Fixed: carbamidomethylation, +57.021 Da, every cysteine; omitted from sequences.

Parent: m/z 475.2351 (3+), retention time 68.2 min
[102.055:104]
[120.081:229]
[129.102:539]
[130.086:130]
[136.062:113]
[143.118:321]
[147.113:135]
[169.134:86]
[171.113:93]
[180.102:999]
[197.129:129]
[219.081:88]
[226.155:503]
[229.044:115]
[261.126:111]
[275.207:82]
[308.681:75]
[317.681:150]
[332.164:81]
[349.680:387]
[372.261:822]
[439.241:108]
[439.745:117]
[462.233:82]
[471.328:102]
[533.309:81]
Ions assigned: 102.06 = E immonium, 129.10 = y1-H2O+, 130.09 = y1-NH3+, 147.11 = y1+, 197.13 = b2-CH4SO+, 261.13 = b2+, 275.21 = y2+, 332.16 = b3+, 372.26 = y3+, 471.33 = y4+
Top hit: LM[+15.9949]AVES[+79.9663]PEVPKK
Conf.: firm, 99%
Also possible: none
Modifications: oxidation on M2 and phosphorylation on S6; Molecular formula: C59H103N14O22PS; Calculated monoisotopic mass: 1422.6830 Da; Precursor mass error: +0.4 ppm; Explained intensity: 39%; Cleavages seen: 6 of 11; From protein: Moesin/ezrin/radixin homolog 1 (frm-1, G5EEG8); Residues: 897-908; Organism: Caenorhabditis elegans; Precursor neutral mass: 1422.683 Da

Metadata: In terms of species, the sample is from Caenorhabditis elegans. The study asks how C. elegans encodes a learned salt concentration, and seeks neuronal targets of the kinase PKC-1. Neuron-specific proteins were biotinylated by pan-neuronal TurboID and enriched with streptavidin. Total and phosphopeptide profiles were then compared between pkc-1 loss-of-function mutants and worms expressing gain-of-function pkc-1 pan-neuronally, in triplicate. Sample conditions: material: whole animals, neuronal proteins labelled by TurboID; genotype: pkc-1(nj3) loss of function; pan-neuronal TurboID; time: young adult; extract: streptavidin-enriched proteins, phosphopeptides. Digestion: trypsin. Instrument: Q Exactive HF; fragmentation: HCD.